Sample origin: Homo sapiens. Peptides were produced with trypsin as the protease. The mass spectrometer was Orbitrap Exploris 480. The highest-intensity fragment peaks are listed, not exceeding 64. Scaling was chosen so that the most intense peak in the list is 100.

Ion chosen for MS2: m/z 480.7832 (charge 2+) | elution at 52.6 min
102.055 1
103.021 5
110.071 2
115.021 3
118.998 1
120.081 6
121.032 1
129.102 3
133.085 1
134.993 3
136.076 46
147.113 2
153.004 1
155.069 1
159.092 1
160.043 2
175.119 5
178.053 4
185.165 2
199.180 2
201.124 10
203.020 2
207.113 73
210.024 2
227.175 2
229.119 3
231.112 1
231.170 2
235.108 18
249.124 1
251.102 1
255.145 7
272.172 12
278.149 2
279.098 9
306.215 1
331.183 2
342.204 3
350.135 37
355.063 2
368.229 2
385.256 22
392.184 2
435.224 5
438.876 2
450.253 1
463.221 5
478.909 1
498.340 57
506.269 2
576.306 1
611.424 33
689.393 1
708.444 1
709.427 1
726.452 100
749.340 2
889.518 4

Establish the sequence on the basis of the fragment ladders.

The precursor at m/z 480.7832, charge 2+, has a neutral mass of 959.552 Da.

y ladder, starting at 19.018 for water plus a proton, read from the C-terminus:
y1 175.119: +156.101 = R
y2 272.172: +97.053 = P
y3 385.256: +113.084 = L/I
y4 498.340: +113.084 = L/I
y5 611.424: +113.084 = L/I
y6 726.452: +115.028 = D
y7 889.518: +163.066 = Y
From the last y ion up to MH+: 71.04 = A

b series from the N-terminal end, starting value H+ (1.007):
b2 235.108: +234.101 = a gap that could be A + Y, or F + S, or H + P
b3 350.135: +115.027 = D
b4 463.221: +113.086 = L/I
b5 576.306: +113.085 = L/I
b6 689.393: +113.087 = L/I
Gap between the last b ion and the whole peptide (MH+, less water): 253.16 = a gap that could be P + R

Match: AYDIILPR, calculated mass 959.544 Da. The ladders do not distinguish L from I.

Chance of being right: 0.99
Annotation:
imm. Y	136.076
y1	175.119
int II-CO	199.180
int DI-CO	201.124
a2	207.113
int II	227.175
int DI	229.119
b2	235.108
int YD-CO	251.102
y2-NH3	255.145
y2	272.172
int YD	279.098
y5²⁺	306.215
int DII	342.204
b3	350.135
y3-NH3	368.229
y3	385.256
int YDI	392.184
a4	435.224
b4	463.221
y4	498.340
b5	576.306
y5	611.424
b6	689.393
y6-H2O	708.444
y6-NH3	709.427
y6	726.452
y7	889.518